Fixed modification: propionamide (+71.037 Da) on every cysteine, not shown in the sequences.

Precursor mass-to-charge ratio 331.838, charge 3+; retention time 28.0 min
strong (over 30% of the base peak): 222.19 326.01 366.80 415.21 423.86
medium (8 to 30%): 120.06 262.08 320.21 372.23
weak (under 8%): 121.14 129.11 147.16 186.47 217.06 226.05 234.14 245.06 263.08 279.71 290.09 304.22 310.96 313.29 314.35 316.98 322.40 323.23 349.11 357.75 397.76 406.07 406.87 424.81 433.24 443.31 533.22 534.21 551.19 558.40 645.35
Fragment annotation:
mz,ion
120.06,imm F
147.16,y1
222.19,y4^2
262.08,b2
323.23,y6^2
326.01,parent-H2O^3
357.75,y7-H2O^2
366.80,y7^2
372.23,y3
423.86,y8^2
443.31,y4
533.22,b5-H2O
534.21,b5-NH3
551.19,b5
558.40,y5
645.35,y6
Leading candidate: FNSSDAPKK
Reliability: 0.99
Monoisotopic mass: 992.4927 Da
Bond coverage: 7 of 8
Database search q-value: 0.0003
Taxon: Clostridioides difficile
Neutral mass: 992.492 Da
Order taken from the database: P7-K8

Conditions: Sample from Clostridioides difficile 630. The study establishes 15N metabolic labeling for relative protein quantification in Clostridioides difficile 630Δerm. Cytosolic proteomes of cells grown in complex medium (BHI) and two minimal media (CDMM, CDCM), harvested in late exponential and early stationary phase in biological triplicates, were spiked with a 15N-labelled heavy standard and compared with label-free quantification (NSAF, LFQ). Recorded for this sample: strain: 630Δerm; material: cells; extract: cytosolic protein fraction; medium: brain heart infusion (BHI) complex medium; time: late exponential phase; internal standard: 15N-labelled cells grown on 15N-CDCM. enzyme=trypsin. Setup: LTQ Orbitrap Velos, CID. The fragment scans are low resolution (about ±0.5 m/z).